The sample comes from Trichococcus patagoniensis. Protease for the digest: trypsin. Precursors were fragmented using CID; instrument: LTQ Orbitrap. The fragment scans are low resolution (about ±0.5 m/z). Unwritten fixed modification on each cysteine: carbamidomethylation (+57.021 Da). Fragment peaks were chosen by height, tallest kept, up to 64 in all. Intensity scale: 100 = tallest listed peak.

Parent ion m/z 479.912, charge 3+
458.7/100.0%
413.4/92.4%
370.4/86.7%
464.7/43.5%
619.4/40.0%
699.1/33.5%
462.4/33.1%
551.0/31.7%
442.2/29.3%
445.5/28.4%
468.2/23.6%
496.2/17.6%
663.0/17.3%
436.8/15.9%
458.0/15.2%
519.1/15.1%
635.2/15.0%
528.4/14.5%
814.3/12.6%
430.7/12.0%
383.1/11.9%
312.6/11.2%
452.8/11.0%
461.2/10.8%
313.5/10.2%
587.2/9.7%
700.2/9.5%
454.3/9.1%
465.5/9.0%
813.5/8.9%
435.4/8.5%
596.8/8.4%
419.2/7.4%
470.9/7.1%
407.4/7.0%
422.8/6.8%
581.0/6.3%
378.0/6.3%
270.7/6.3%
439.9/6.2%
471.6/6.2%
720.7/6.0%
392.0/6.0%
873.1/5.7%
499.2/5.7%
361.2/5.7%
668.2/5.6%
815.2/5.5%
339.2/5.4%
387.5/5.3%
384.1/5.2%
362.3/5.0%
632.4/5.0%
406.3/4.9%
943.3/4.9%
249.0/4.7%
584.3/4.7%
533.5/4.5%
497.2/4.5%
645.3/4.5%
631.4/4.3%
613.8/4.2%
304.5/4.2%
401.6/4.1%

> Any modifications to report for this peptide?
Yes. Present: oxidation on M4.

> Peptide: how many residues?
It contains 12 residues.

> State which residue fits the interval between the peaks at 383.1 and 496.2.
Measured gap 113.1 versus residue mass 113.1: a match to leucine or isoleucine (L/I).

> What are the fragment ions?
383.1 -> y3 +HAR; 496.2 -> y4 +L; 370.4 -> y6 2+ +DK; 551.0 -> y9 2+ +M[+15.9949]VD; 619.4 -> y10 2+ +H; 413.4 -> y10 3+; 663.0 -> y11 2+ +S; 442.2 -> y11 3+; 584.3 -> b5; 699.1 -> b6 +D; 814.3 -> b7 +D; 471.6 -> b8 2+ +K; 528.4 -> b9 2+ +L; 596.8 -> b10 2+ +H; 632.4 -> b11 2+ +A; 312.6 -> y5 2+ or y8-H2O 3+; 497.2 -> y4 13C; 700.2 -> b6 13C; 815.2 -> b7 13C

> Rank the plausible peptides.
LSHM[+15.9949]VDDKLHAR - very strong

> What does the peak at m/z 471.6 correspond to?
m/z 471.6, ion b8 2+, the first 8 residues (LSHMVDDK), charge 2+.